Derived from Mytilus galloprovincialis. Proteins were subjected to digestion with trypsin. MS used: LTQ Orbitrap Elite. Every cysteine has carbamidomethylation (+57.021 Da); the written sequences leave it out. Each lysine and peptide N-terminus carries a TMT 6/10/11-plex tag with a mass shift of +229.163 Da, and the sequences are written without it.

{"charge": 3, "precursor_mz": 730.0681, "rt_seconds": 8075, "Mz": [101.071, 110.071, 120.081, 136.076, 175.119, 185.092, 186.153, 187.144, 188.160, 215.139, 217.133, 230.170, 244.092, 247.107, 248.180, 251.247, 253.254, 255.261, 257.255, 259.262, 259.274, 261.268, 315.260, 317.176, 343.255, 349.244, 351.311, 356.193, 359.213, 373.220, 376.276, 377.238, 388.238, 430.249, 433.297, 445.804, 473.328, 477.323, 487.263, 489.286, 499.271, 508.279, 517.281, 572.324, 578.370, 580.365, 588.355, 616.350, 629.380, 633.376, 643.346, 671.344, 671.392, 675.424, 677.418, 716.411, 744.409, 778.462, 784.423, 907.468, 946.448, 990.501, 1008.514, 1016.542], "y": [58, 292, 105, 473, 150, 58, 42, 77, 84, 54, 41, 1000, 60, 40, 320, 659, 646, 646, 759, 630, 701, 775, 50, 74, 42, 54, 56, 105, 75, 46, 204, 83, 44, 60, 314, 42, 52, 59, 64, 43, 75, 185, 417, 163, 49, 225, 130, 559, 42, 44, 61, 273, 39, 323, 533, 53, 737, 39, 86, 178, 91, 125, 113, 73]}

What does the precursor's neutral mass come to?
First m/z − 1.00728, then × 3: 2187.182 Da.

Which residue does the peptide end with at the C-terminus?
Residue: lysine (K).

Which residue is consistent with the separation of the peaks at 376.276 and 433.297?
The gap equals 57.021 and corresponds to glycine (G), which has a residue mass of 57.021.

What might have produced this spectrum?
EASVQYTLTSTTPFGK
Conf.: confident

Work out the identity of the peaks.
230.170 (whole tag), 744.409 (b5), 616.350 (b4), 677.418 (y4), 136.076 (imm. Y), 517.281 (b3), 433.297 (y2), 580.365 (y3), 376.276 (y1), 907.468 (b6), 588.355 (a4), 990.501 (b7-18), 1008.514 (b7), 120.081 (imm. F), 359.213 (b1), 499.271 (b3-18), 430.249 (b2), 101.071 (imm. Q), 716.411 (a5), 489.286 (a3), 778.462 (y5)

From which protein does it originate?
Vitellinogen open beta-sheet domain-containing protein (MGAL_10B011716, A0A8B6HL13), residues 1127 to 1142 (other genes whose proteins hold it: 1).

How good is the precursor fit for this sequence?
The deviation from the calculated m/z of 730.0682 is -0.2 ppm.